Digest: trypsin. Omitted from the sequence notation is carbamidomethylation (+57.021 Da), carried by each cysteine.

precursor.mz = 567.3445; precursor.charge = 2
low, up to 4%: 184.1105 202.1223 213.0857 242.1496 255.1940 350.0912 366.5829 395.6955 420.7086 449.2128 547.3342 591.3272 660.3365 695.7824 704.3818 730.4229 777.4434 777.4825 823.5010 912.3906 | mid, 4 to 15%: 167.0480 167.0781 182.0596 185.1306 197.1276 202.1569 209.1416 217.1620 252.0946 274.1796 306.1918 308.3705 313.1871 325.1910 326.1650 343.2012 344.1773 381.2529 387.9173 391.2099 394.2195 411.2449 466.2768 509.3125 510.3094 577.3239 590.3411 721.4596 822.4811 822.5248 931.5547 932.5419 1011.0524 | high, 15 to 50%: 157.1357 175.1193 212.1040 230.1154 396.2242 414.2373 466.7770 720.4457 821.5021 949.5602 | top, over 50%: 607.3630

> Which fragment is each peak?
157.1357 (a2), 175.1193 (y1), 185.1306 (b2), 197.1276 (int. PV), 212.1040 (int. QT-H2O), 230.1154 (int. QT), 242.1496 (int. LQ), 313.1871 (b3), 394.2195 (y3-NH3), 396.2242 (b4-H2O), 411.2449 (y3), 414.2373 (b4), 466.2768 (y8-H2O++), 466.7770 (y8-NH3++), 509.3125 (b5-H2O), 510.3094 (y4), 590.3411 (y5-NH3), 607.3630 (y5), 720.4457 (y6), 821.5021 (y7), 931.5547 (y8-H2O), 932.5419 (y8-NH3), 949.5602 (y8)

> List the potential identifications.
ALQTLPVHVR - secure, 99%